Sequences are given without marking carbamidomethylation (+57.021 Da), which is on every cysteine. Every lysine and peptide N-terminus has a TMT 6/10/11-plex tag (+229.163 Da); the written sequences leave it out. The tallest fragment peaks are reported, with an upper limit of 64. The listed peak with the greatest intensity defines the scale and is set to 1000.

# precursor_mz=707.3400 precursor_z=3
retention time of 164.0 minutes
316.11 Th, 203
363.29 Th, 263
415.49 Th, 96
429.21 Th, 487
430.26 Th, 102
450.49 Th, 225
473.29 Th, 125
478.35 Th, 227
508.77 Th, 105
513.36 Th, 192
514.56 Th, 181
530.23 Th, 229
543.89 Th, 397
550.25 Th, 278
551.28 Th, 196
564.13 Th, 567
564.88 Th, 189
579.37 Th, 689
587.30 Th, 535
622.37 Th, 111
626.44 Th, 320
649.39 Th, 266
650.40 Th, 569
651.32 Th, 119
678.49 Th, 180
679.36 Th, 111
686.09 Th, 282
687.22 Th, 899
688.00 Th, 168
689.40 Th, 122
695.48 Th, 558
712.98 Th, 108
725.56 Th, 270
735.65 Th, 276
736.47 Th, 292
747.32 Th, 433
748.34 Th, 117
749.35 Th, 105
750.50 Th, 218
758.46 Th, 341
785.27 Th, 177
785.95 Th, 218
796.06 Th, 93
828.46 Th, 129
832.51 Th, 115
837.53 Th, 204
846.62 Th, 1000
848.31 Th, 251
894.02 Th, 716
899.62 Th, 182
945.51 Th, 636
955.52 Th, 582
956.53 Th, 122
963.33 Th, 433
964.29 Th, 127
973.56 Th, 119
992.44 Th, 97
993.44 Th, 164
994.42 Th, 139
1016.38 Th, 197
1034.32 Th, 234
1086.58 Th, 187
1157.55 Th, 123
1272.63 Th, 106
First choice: VAILVDDMADTCGTICH
Match probability: 0.99
Alternatives: -
PTMs: only the fixed ones
Molecular formula: C85[13C]4H147N22[15N]O30S3
Calculated mass: 2118.9951 Da
Error: +1.5 ppm
Intensity explained: 57%
Backbone bonds with an ion: 12 of 16
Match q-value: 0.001
Stretches of unproven order: V1-I3, C16-H17
Peak annotations:
316.11 y(2)
429.21 y(3)
430.26 y(3) isotope
473.29 y(8)-H2O++
513.36 b(3)
530.23 y(4)
543.89 b(8)++
579.37 b(9)++
587.30 y(5)
626.44 b(4)
678.49 b(11)-H2O++
687.22 b(11)++
689.40 y(12)-H2O++
725.56 b(5)
747.32 y(6)
748.34 y(6) isotope
758.46 b(12)-H2O++
796.06 b(13)++
837.53 b(14)-H2O++
846.62 b(14)++
848.31 y(7)
894.02 b(15)-H2O++
955.52 b(7)
956.53 b(7) isotope
963.33 y(8)
964.29 y(8) isotope
1016.38 y(9)-H2O
1034.32 y(9)
1086.58 b(8)
1157.55 b(9)
1272.63 b(10)

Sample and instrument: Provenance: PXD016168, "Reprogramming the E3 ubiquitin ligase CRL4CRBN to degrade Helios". The sample is from Homo sapiens. Digested with trypsin. How were the spectra acquired? On Orbitrap Fusion Lumos, using CID. Fragment m/z values are accurate only to about 0.5.